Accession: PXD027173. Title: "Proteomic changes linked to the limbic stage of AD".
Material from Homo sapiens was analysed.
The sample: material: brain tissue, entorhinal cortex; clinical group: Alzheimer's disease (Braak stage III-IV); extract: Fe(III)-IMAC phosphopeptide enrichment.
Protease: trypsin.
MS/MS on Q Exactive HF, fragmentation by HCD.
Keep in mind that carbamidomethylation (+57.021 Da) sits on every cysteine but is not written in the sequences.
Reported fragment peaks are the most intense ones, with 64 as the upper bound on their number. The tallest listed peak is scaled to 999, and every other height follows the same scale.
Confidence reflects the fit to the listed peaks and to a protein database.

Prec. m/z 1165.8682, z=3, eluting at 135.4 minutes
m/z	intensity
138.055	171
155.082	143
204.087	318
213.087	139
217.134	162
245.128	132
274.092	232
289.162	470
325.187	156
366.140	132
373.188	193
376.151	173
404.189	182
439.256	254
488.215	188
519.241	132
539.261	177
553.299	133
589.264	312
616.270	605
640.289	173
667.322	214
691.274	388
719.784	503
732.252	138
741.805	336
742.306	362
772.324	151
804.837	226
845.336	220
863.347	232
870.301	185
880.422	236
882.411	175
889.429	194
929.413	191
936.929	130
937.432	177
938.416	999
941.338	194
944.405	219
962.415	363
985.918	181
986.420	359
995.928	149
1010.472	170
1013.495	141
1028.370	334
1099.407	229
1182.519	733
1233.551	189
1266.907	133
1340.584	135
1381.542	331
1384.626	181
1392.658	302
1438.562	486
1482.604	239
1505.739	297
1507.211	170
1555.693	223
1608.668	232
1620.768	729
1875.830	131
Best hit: SPPWAGAGGTGAGDPILDPGLGLGPGQASASS[Phospho]PDDGGR
Posterior probability: 70%
Competing matches: SPPWAGAGGTGAGDPILDPGLGLGPGQASAS[Phospho]SPDDGGR, probability 20%
Localization is not certain.
Source protein: Protein phosphatase 1 regulatory subunit 3F (PPP1R3F, Q6ZSY5)
Residues: 202-239
Protein's organism: Homo sapiens
Measured neutral mass: 3494.583 Da
Ions assigned under the best match: 289.16 = y3, 404.19 = y4, 616.27 = y6, 870.30 = y8, 941.34 = y9, 1028.37 = y10, 1099.41 = y11, 1381.54 = y14, 691.27 = y14 2+, 1438.56 = y15, 719.78 = y15 2+, 1608.67 = y17, 804.84 = y17 2+, 1875.83 = y20, 938.42 = y20 2+, 995.93 = y21 2+, 539.26 = b5, 667.32 = b7, 882.41 = b10, 1010.47 = b12, 1182.52 = b14, 1392.66 = b16, 1505.74 = b17, 1620.77 = b18, 772.32 = y8-H3PO4, 1340.58 = y15-H3PO4, 889.43 = y20-H3PO4 2+, 929.41 = y20-H2O 2+, 155.08 = internal PG, 213.09 = internal DP, 325.19 = internal PGLG, 439.26 = internal DPIL